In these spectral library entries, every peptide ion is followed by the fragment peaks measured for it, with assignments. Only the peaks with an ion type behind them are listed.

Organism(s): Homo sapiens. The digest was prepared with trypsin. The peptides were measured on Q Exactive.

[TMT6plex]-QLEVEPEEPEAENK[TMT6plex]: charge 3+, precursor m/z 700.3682
199.107(57) (int(EP-CO))
209.092(10) (int(EP-H2O))
227.102(73) (int(EP))
230.170(74) (whole tag)
259.092(7) (int(EE))
298.139(13) (int(PEA))
330.233(12) (a1)
338.134(12) (int(EPE-H2O))
356.145(19) (int(EPE))
358.228(42) (b1)
376.275(32) (y1)
443.316(5) (a2)
458.751(6) (y6(2+))
471.312(31) (b2)
473.291(6) (y2-NH3)
490.318(48) (y2)
572.360(18) (a3)
600.351(100) (b3)
619.360(26) (y3)
690.397(40) (y4)
800.470(16) (a5)
801.423(7) (y5-H2O)
819.439(14) (y5)
828.465(77) (b5)
916.492(32) (y6)
1026.561(5) (a7)
1054.559(10) (b7)
1183.607(6) (b8)
Probability: 0.99

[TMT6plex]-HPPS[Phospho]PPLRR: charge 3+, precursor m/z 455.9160
110.071(13) (immonium H)
112.087(11) (immonium R-NH3)
157.108(4) (y1-H2O)
175.119(43) (y1)
184.118(6) (b1(2+))
230.170(100) (whole tag)
262.668(4) (y4-NH3(2+))
271.181(8) (y4(2+))
315.681(10) (b4-H3PO4(2+))
319.707(17) (y5(2+))
331.217(4) (y2)
339.233(24) (a1)
354.219(29) (y6-H3PO4(2+))
364.208(5) (b5-H3PO4(2+))
367.228(61) (b1)
451.269(10) (y8-H3PO4(2+))
524.329(12) (y4-NH3)
541.355(14) (y4)
630.359(5) (b4-H3PO4)
804.482(4) (y7-H3PO4)
Probability: 0.99